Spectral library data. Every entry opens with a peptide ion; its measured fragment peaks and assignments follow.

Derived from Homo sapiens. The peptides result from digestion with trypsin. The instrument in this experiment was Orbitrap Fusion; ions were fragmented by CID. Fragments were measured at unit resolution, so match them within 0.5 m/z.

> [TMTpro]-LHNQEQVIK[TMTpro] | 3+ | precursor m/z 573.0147
Masse 387.57 Int. 5.6
Masse 399.39 Int. 19.2 = b4++
Masse 451.36 Int. 27.6 = y1
Masse 452.36 Int. 4.6 = y1 M+1
Masse 463.86 Int. 26.6 = b5++
Masse 472.32 Int. 6.2
Masse 513.52 Int. 8.3
Masse 519.39 Int. 5.5
Masse 527.91 Int. 100.0 = b6++
Masse 528.93 Int. 5.3
Masse 541.04 Int. 25.1
Masse 552.05 Int. 16.2
Masse 554.75 Int. 6.1
Masse 555.37 Int. 18.9 = b2
Masse 556.24 Int. 3.9 = b2 M+1
Masse 557.30 Int. 4.4
Masse 561.46 Int. 7.4
Masse 563.27 Int. 8.2
Masse 564.43 Int. 64.6 = y2
Masse 565.36 Int. 11.0 = y2 M+1
Masse 567.43 Int. 29.0
Masse 568.11 Int. 8.8
Masse 577.28 Int. 7.5
Masse 578.08 Int. 6.1
Masse 614.62 Int. 3.3
Masse 625.57 Int. 6.0
Masse 634.01 Int. 16.6 = b8++
Masse 634.79 Int. 3.9
Masse 663.47 Int. 16.3 = y3
Masse 664.50 Int. 3.8 = y3 M+1
Masse 711.98 Int. 5.2
Masse 745.15 Int. 8.4
Masse 772.47 Int. 3.9
Masse 779.25 Int. 4.7
Masse 780.27 Int. 19.3
Masse 781.20 Int. 35.5
Masse 782.17 Int. 27.1
Masse 782.97 Int. 6.6
Masse 791.51 Int. 6.7 = y4
Masse 792.69 Int. 3.3 = y4 M+1
Posterior probability: 99%

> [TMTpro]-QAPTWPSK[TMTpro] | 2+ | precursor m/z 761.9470
Masse 405.30 Int. 8.1 = a1
Masse 433.30 Int. 44.2 = b1
Masse 451.31 Int. 15.0 = y1
Masse 476.34 Int. 6.9 = a2
Masse 504.31 Int. 50.5 = b2
Masse 505.29 Int. 7.8 = b2 M+1
Masse 634.52 Int. 6.7
Masse 635.42 Int. 100.0 = y3
Masse 636.40 Int. 19.3 = y3 M+1
Masse 684.16 Int. 7.9
Masse 697.47 Int. 10.4
Masse 702.39 Int. 15.4 = b4
Masse 744.21 Int. 8.3
Masse 749.22 Int. 8.7
Masse 750.13 Int. 10.5
Masse 753.00 Int. 26.8 = precursor-H2O++
Masse 753.83 Int. 7.8
Masse 813.68 Int. 7.7
Masse 821.50 Int. 17.8 = y4
Masse 860.54 Int. 14.0 = a5
Masse 870.42 Int. 8.4 = b5-H2O
Masse 888.51 Int. 49.2 = b5
Masse 889.49 Int. 15.5 = b5 M+1
Masse 890.78 Int. 7.0
Masse 1019.62 Int. 69.2 = y6
Masse 1020.59 Int. 26.8 = y6 M+1
Masse 1064.38 Int. 7.8
Masse 1065.28 Int. 9.8
Masse 1072.56 Int. 7.8 = b7
Masse 1090.67 Int. 31.0 = y7
Masse 1091.63 Int. 9.8 = y7 M+1
Masse 1293.76 Int. 9.0
Masse 1362.78 Int. 6.8
Masse 1363.82 Int. 10.4
Masse 1364.76 Int. 10.5
Masse 1365.76 Int. 19.9
Masse 1366.75 Int. 22.7
Masse 1367.77 Int. 31.5
Masse 1368.75 Int. 26.7
Masse 1369.69 Int. 6.3
Posterior probability: 98%